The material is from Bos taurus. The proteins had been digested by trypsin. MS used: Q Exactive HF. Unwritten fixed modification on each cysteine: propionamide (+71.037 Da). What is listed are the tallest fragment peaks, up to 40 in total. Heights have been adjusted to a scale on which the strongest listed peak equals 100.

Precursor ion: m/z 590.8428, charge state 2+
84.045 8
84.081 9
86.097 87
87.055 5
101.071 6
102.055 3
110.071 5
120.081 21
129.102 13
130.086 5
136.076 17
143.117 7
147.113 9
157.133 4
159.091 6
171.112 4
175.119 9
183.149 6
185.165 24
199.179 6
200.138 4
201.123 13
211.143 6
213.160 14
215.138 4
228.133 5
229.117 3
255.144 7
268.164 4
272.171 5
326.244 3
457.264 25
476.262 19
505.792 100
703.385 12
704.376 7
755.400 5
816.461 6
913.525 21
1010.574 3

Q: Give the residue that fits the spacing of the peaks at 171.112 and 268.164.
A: Taking the difference yields 97.052, in agreement with proline (P), residue mass 97.053.

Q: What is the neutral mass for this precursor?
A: A neutral mass of 1179.671 Da follows from (m/z − 1.00728) × 2.

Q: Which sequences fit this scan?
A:
#1 GLPPLGFLNPR (99%)

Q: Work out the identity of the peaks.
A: 175.119 = y1 | 272.171 = y2 | 703.385 = y6 | 816.461 = y7 | 913.525 = y8 | 457.264 = y8++ | 1010.574 = y9 | 505.792 = y9++ | 171.112 = b2 | 268.164 = b3 | 255.144 = y2-NH3 | 143.117 = a2 | 183.149 = internal LP-CO | 200.138 = internal LN-CO | 211.143 = internal LP | 228.133 = internal LN | 86.097 = L/I immonium | 87.055 = N immonium | 120.081 = F immonium

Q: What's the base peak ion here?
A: m/z 505.792 corresponds to y9++, i.e. the last 9 residues (PPLGFLNPR), charge 2+.